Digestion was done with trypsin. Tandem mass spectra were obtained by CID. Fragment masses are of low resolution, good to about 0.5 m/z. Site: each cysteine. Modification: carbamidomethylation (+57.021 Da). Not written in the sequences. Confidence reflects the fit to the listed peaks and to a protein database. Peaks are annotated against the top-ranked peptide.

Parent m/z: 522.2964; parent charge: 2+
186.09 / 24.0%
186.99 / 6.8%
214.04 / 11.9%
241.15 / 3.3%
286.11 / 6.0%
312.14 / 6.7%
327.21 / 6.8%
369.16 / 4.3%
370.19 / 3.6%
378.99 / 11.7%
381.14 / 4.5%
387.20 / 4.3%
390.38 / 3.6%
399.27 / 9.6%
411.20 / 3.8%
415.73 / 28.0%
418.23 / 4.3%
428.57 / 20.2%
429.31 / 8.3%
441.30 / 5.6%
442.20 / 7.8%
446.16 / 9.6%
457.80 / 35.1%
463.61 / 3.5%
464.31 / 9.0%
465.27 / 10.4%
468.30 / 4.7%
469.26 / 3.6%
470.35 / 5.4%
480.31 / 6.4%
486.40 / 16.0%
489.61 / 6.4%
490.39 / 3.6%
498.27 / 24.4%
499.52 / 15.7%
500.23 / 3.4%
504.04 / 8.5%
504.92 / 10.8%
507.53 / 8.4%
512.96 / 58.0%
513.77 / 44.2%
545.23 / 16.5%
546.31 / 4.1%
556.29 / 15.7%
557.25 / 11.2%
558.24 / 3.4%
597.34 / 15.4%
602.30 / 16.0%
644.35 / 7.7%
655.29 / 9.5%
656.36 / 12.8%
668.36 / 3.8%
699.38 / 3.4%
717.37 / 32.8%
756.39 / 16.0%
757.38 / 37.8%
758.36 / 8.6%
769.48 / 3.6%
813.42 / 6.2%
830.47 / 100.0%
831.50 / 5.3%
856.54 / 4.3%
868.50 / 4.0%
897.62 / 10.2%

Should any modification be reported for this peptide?
No, there is none to report.

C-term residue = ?
The residue is lysine (K).

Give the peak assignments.
- a2+, 186.09
- b2+, 214.04
- b3+, 327.21
- y7++, 415.73
- b4+, 442.20
- y8++, 465.27
- precursor-H2O++, 512.96
- b5+, 556.29
- y5+, 602.30
- y6-H2O+, 699.38
- y6+, 717.37
- y7-NH3+, 813.42
- y7+, 830.47
- y7+ isotope, 831.50
- b8+, 897.62

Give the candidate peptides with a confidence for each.
NVLDNNKVK (confidence 99%)

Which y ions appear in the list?
y5, y6, y7 and y8.

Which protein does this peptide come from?
Bifunctional autolysin (atl, A0A0H3K7X7), residues 41 to 49.

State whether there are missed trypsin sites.
It contains 1, located after K7.